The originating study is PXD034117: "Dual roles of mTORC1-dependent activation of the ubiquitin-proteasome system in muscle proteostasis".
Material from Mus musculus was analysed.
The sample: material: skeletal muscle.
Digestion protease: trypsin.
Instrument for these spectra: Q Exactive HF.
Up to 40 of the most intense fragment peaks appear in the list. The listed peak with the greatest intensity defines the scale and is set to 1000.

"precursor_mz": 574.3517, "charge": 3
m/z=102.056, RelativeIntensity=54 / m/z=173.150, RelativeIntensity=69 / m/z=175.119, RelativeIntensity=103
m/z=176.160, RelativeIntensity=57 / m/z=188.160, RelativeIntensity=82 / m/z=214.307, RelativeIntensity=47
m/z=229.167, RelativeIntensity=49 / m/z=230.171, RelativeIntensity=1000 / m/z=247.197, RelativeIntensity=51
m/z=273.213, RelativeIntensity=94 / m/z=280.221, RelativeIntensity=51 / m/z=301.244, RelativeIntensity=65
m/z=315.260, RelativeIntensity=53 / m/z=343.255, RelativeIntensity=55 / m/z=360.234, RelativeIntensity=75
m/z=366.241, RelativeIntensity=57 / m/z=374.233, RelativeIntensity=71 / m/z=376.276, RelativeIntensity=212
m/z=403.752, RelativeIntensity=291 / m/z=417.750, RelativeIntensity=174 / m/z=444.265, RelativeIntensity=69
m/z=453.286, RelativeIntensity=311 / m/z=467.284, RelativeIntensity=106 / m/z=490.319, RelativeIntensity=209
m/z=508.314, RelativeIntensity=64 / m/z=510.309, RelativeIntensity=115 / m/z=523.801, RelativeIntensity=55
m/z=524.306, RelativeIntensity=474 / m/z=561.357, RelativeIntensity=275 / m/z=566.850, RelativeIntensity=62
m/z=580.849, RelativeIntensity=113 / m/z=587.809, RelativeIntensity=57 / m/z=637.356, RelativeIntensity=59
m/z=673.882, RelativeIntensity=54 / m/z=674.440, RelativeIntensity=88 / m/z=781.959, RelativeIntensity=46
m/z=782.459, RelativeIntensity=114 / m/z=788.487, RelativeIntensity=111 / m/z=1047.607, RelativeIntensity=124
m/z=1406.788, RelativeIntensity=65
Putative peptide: [+229.1629]-K[+229.1629]C[+57.0215]SVNLANK[+229.1629] (99%)
PTMs: a TMT 6/10/11-plex tag on the N-terminus, a TMT 6/10/11-plex tag on K1, carbamidomethylation on C2 and a TMT 6/10/11-plex tag on K9; Molecular formula: C66[13C]12H136N17[15N]3O20S; Monoisotopic mass: 1720.0274 Da; Protein: Four and a half LIM domains protein 1 (Fhl1, P97447); Taxon: Mus musculus; Observed mass: 1720.033 Da; Residues the ladder does not order: K1-C2
Ion assignments: cleaved tag at 230.171, b5++ at 524.306, y3+ at 561.357, y1+ at 376.276, y2+ at 490.319, b3++ at 417.750, b5+ at 1047.607, b6++ at 580.849, y5+ at 788.487, b4++ at 467.284, y4+ at 674.440, b2++ at 374.233